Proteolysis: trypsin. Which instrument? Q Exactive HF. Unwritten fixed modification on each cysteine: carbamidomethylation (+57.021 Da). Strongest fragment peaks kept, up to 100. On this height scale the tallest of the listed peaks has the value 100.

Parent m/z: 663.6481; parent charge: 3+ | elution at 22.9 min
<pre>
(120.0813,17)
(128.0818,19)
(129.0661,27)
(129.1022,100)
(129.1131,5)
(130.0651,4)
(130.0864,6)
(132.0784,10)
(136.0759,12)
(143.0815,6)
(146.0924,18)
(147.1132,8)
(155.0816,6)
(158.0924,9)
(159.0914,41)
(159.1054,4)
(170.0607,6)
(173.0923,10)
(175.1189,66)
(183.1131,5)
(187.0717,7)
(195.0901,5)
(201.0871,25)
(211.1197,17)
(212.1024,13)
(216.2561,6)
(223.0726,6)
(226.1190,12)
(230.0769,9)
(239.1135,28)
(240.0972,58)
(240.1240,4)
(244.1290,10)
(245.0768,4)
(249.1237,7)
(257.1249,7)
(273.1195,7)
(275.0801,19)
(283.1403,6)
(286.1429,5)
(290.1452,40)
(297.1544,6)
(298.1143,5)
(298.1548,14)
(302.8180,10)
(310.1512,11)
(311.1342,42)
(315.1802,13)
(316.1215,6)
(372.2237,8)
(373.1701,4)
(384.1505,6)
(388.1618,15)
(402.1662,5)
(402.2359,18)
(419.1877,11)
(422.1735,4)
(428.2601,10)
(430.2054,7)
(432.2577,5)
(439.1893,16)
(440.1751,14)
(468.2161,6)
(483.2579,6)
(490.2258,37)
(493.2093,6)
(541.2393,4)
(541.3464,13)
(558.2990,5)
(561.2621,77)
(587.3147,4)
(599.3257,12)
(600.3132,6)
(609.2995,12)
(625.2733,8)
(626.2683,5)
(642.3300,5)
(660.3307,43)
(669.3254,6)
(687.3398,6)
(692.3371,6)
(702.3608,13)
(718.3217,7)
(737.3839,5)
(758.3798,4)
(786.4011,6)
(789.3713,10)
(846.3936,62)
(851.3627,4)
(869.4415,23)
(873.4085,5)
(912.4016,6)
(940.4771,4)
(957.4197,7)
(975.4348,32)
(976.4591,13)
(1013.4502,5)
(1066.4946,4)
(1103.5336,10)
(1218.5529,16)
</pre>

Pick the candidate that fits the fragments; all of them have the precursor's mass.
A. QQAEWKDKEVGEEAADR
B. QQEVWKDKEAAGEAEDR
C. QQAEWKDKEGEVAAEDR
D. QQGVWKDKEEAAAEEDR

Choose C, QQAEWKDKEGEVAAEDR. The number of matched b and y ions is 8 for A, 5 for B, 12 for C and 4 for D.

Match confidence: very strong
Peak labels: [(175.1189, "y1+"), (290.1452, "y2+"), (419.1877, "y3+"), (490.2258, "y4+"), (561.2621, "y5+"), (660.3307, "y6+"), (789.3713, "y7+"), (846.3936, "y8+"), (975.4348, "y9+"), (1103.5336, "y10+"), (1218.5529, "y11+"), (257.1249, "b2+"), (158.0924, "y1-NH3+"), (273.1195, "y2-NH3+"), (957.4197, "y9-H2O+"), (239.1135, "b2-H2O+"), (240.0972, "b2-NH3+"), (310.1512, "b3-H2O+"), (311.1342, "b3-NH3+"), (439.1893, "b4-H2O+"), (440.1751, "b4-NH3+"), (625.2733, "b5-H2O+"), (143.0815, "internal-AA"), (173.0923, "internal-AE-CO"), (187.0717, "internal-EG"), (201.0871, "internal-AE"), (244.1290, "internal-KD"), (245.0768, "internal-ED"), (315.1802, "internal-WK"), (372.2237, "internal-KDK"), (373.1701, "internal-DKE"), (430.2054, "internal-WKD"), (558.2990, "internal-WKDK"), (129.1131, "imm(R)"), (159.0914, "imm(W)")]